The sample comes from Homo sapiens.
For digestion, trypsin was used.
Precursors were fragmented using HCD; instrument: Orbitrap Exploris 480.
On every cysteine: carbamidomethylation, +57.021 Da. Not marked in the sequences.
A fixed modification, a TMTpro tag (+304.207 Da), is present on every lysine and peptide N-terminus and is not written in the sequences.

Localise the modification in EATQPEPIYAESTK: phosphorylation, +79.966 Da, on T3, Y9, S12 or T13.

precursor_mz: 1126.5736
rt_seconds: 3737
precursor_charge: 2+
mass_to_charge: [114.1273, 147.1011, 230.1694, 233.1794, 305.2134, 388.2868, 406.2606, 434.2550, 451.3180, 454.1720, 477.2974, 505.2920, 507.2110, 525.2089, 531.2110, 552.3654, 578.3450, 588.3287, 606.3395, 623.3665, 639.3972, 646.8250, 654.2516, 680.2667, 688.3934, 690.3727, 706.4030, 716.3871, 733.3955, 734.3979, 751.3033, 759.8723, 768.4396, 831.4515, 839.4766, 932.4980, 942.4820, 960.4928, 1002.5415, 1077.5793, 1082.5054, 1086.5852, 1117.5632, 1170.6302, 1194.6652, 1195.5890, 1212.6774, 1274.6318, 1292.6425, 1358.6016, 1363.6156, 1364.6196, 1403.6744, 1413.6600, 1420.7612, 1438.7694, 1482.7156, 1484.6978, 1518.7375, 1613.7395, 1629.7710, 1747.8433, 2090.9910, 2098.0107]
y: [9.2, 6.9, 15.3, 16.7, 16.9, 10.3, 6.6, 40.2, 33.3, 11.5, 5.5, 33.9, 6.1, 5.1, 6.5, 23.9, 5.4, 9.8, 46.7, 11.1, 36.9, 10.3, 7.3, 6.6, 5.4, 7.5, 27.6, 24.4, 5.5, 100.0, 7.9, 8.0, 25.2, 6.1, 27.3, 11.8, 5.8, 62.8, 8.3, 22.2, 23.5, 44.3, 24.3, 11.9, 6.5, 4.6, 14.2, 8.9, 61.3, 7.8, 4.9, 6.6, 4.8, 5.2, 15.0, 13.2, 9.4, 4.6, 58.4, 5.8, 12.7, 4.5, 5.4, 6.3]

The peptide is EATQPEPIY(+79.97)AESTK, with the modification on Y9. Agreement with y3 at 639.3972, y4 at 768.4396 and y5 at 839.4766 is found for Y9 but not for S12. The signal assigned to y3 at 639.3972, y4 at 768.4396 and y5 at 839.4766 is compatible with Y9 and not with T13. The fragment evidence, b4 at 734.3979, b6 at 960.4928 and y8 at 1292.6425, agrees with Y9 but not with T3.

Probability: 0.99
Fragment assignments: 451.3180: y1, 552.3654: y2, 639.3972: y3, 768.4396: y4, 839.4766: y5, 1082.5054: y6, 1195.5890: y7, 1292.6425: y8, 646.8250: y8++, 1518.7375: y10, 759.8723: y10++, 1747.8433: y12, 434.2550: b1, 505.2920: b2, 606.3395: b3, 734.3979: b4, 831.4515: b5, 960.4928: b6, 1170.6302: b8, 1413.6600: b9, 1484.6978: b10, 1613.7395: b11, 1274.6318: y8-H2O, 1403.6744: y9-H2O, 1629.7710: y11-NH3, 588.3287: b3-H2O, 716.3871: b4-H2O, 942.4820: b6-H2O, 406.2606: a1, 477.2974: a2, 578.3450: a3, 706.4030: a4, 932.4980: a6, 1077.5793: precursor-H3PO4++, 1117.5632: precursor-H2O++, 454.1720: int. PIY(+79.97), 525.2089: int. PIY(+79.97)A, 654.2516: int. PIY(+79.97)AE, 680.2667: int. PEPIY(+79.97), 751.3033: int. PEPIY(+79.97)A, 305.2134: tag ion